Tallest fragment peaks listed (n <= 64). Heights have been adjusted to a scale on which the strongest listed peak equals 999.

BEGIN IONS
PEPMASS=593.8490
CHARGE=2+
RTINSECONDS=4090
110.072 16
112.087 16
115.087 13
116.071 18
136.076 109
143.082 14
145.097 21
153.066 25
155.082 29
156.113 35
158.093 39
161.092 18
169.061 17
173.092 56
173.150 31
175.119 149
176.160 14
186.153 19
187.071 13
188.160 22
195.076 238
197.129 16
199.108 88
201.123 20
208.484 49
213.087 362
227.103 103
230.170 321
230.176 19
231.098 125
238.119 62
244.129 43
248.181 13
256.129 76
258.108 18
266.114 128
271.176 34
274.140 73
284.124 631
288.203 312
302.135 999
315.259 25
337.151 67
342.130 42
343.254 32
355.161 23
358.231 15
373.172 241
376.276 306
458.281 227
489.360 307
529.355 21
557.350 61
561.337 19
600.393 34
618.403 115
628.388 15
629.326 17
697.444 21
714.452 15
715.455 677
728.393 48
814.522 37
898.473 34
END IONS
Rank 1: [Acetyl]-STAAVPELK[TMT6plex]
Assignment confidence: very high, 99%
Formula: C50[13C]4H92N11[15N]O17
Theoretical neutral mass: 1185.6808 Da
Protein: Tudor-interacting repair regulator protein (NUDT16L1, Q9BRJ7)
Location: 2-10
Neutral mass: 1185.683 Da
Order not shown by the fragments: S1-T2
Labelled peaks:
115.087,int. AA-CO
143.082,int. AA
145.097,int. TA-CO
155.082,int. TA-H2O
173.092,int. TA
197.129,int. VP
199.108,int. PE-CO
213.087,b2-H2O
227.103,int. PE
230.170,intact tag
231.098,b2
244.129,int. TAA
274.140,a3
284.124,b3-H2O
302.135,b3
355.161,b4-H2O
358.231,y4(2+)
373.172,b4
376.276,y1
489.360,y2
600.393,y3-H2O
618.403,y3
697.444,y4-H2O
715.455,y4
814.522,y5

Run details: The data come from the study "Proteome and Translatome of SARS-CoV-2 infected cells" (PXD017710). Species: Homo sapiens. Experimental condition: run type: fraction series; material: cells; fraction: 2. Proteins were subjected to digestion with trypsin. Mass spectrometer Q Exactive HF, fragmentation HCD.